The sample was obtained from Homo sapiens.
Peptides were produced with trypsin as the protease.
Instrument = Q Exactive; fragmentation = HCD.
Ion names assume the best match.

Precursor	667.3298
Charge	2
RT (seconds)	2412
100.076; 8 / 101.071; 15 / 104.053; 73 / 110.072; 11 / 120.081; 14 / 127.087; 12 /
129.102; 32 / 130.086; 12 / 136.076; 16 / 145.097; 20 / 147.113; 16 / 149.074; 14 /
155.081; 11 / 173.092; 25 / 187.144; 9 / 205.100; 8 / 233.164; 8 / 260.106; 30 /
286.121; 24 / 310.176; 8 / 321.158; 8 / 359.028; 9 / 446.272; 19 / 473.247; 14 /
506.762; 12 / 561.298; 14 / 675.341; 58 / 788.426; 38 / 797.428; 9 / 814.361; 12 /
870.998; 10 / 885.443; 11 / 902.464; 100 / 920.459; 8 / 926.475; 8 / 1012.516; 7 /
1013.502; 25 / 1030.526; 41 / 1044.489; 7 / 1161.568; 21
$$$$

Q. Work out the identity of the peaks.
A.
* 902.464 = y(8)+
* 104.053 = immonium M
* 675.341 = y(6)+
* 1030.526 = y(9)+
* 788.426 = y(7)+
* 260.106 = int MQ
* 173.092 = b(2)+
* 1013.502 = y(9)-NH3+
* 286.121 = b(3)-H2O+
* 1161.568 = y(10)+
* 145.097 = a(2)+
* 446.272 = y(4)+
* 101.071 = immonium Q
* 561.298 = y(5)+
* 506.762 = y(9)-H2O++
* 885.443 = y(8)-NH3+
* 155.081 = b(2)-H2O+
* 1044.489 = b(9)+
* 1012.516 = y(9)-H2O+

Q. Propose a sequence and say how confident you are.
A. ATMQNLNDRLAS (0.99)

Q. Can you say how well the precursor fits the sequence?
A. Using the theoretical m/z of 667.3301, one obtains an error of -0.4 ppm.